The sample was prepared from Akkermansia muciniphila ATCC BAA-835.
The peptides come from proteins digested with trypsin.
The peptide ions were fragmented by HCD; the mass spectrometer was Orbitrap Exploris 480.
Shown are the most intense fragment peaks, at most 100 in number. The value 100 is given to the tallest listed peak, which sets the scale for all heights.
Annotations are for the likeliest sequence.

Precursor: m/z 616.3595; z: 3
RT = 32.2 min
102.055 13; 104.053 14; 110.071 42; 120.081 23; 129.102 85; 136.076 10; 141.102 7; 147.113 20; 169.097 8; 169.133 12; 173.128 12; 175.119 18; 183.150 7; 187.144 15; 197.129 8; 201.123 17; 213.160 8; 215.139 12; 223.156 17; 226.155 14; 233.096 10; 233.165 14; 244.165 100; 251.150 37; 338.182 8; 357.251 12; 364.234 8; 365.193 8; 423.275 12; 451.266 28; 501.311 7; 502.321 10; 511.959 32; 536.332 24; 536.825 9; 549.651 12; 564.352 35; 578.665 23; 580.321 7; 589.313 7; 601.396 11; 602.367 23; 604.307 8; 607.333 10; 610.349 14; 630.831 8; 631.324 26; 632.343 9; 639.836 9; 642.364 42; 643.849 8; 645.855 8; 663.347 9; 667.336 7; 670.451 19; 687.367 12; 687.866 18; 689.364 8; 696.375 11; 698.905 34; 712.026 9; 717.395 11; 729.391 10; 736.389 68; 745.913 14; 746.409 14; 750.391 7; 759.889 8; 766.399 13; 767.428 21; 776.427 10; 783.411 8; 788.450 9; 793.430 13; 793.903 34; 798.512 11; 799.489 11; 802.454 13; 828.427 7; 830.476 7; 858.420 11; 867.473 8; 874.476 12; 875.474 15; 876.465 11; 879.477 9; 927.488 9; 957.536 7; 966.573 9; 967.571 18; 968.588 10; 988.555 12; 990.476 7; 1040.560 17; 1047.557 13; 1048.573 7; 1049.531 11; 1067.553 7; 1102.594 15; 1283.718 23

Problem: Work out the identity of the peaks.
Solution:
y1	147.113
y2	244.165
y3	357.251
y6	670.451
y12	1283.718
y12^2	642.364
y13^2	698.905
y14^2	767.428
y14^3	511.959
y15^3	549.651
y16^3	578.665
b2	201.123
b4	451.266
b5	564.352
b7	776.427
b10	1049.531
b11^2	589.313
b12^2	639.836
b13^2	696.375
b14^2	745.913
b15^2	802.454
y1-H2O	129.102
y2-H2O	226.155
b12-H2O^2	630.831
b12-NH3^2	631.324
b13-H2O^2	687.367
b13-NH3^2	687.866
a2	173.128
precursor-H2O^3	610.349
internal-SIH	338.182
internal-IHL	364.234
imm(E)	102.055
imm(H)	110.071
b14^2 isotope	746.409

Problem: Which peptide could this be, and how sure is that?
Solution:
1) LSIHLPDGSEKTIVLPK | high, 99%